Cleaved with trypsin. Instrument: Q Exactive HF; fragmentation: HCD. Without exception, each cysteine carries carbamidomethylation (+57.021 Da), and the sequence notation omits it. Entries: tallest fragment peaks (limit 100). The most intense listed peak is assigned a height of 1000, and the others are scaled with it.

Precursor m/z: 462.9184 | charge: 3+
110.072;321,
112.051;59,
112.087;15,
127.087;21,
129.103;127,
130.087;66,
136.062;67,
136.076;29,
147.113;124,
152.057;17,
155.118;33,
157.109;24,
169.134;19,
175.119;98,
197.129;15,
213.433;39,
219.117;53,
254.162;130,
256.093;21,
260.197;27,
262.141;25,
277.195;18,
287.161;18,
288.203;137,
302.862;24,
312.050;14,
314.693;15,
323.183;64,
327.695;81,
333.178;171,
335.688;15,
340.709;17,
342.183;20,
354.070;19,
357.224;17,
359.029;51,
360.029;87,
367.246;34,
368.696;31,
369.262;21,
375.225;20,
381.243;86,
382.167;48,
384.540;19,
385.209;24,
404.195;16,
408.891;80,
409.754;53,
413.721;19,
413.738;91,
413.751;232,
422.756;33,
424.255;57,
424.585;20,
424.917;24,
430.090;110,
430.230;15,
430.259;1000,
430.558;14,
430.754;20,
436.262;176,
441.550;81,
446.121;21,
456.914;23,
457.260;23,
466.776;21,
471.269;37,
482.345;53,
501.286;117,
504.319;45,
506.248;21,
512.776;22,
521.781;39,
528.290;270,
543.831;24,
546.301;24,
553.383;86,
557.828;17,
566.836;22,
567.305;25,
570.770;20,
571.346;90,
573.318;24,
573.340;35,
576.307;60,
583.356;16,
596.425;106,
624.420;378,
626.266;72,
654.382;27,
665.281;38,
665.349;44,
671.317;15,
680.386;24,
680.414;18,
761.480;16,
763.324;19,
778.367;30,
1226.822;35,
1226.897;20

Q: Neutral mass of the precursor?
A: Taking the proton mass 1.00728 off the m/z and then multiplying by 3 gives 1385.733 Da.

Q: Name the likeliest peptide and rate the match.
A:
#1 RVLIAAHGNS[+79.9663]LR (confidence 99%)

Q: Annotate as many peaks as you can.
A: 430.259: precursor-H3PO4+++ | 624.420: b6 | 110.072: immonium H | 528.290: y5-H3PO4 | 333.178: y6-H3PO4++ | 288.203: y2 | 501.286: b10-H3PO4++ | 596.425: a6 | 175.119: y1 | 381.243: b7++ | 553.383: b5 | 626.266: y5 | 482.345: b4 | 409.754: b8++ | 382.167: y6++ | 665.349: y6-H3PO4 | 471.269: y4-H3PO4 | 368.696: y7-H3PO4++ | 157.109: y1-H2O | 456.914: precursor-H2O+++ | 566.836: y11-H3PO4++ | 369.262: b3 | 466.776: b9++ | 763.324: y6 | 277.195: b5++ | 557.828: b11-H3PO4++ | 357.224: y3-H3PO4 | 761.480: b7 | 112.087: immonium R-NH3

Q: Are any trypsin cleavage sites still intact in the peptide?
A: It contains 1, located after R1.

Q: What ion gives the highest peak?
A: The ion precursor-H3PO4+++ gives the peak at m/z 430.259; it corresponds to the whole peptide after loss of phosphoric acid.